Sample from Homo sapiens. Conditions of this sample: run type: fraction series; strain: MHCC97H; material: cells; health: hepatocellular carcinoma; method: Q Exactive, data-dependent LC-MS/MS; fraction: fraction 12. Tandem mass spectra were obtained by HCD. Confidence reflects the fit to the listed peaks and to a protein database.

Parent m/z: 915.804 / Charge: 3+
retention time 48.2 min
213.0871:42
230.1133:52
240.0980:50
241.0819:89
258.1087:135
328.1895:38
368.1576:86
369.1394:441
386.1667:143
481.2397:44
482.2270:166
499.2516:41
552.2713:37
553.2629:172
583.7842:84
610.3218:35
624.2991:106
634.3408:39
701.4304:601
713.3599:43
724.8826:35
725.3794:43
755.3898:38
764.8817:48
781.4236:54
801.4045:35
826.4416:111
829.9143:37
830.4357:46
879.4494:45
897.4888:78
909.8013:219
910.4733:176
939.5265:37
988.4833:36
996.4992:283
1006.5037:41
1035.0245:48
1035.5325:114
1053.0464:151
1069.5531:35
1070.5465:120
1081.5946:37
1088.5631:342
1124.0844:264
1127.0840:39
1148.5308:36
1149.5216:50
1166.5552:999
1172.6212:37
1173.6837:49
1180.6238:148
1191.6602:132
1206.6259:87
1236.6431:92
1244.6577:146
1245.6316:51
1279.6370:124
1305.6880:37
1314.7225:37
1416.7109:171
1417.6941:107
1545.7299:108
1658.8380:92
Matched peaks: 230.1133: a2, 240.0980: b2-H2O, 241.0819: b2-NH3, 258.1087: b2, 368.1576: b3-H2O, 369.1394: b3-NH3, 386.1667: b3, 481.2397: b4-H2O, 482.2270: b4-NH3, 499.2516: b4, 552.2713: b5-H2O, 553.2629: b5-NH3, 583.7842: y10++, 624.2991: b6-NH3, 724.8826: b13-H2O++, 725.3794: b13-NH3++, 755.3898: y6, 781.4236: b14-H2O++, 829.9143: y14++, 830.4357: b15-NH3++, 879.4494: y15++, 909.8013: prec-H2O+++, 996.4992: y17++, 1053.0464: y18++, 1069.5531: b10-H2O, 1070.5465: b10-NH3, 1088.5631: y19++, 1124.0844: y20++, 1148.5308: y10-H2O, 1149.5216: y10-NH3, 1166.5552: y10, 1180.6238: y21++, 1244.6577: y22++, 1279.6370: y11, 1416.7109: y12, 1545.7299: y13, 1658.8380: y14
Suggested sequence: QEQLAAIYAVLEHLPEANHNSLER (confidence 0.99)
Theoretical neutral mass: 2744.3882 Da
Backbone bonds with an ion: 13 of 23
Protein: Unconventional myosin-IXb (MYO9B, Q13459)
Organism: Homo sapiens
Observed mass: 2744.390 Da
Order not shown by the fragments: Q1-E2, Y8-A9, P15-N18, H19-R24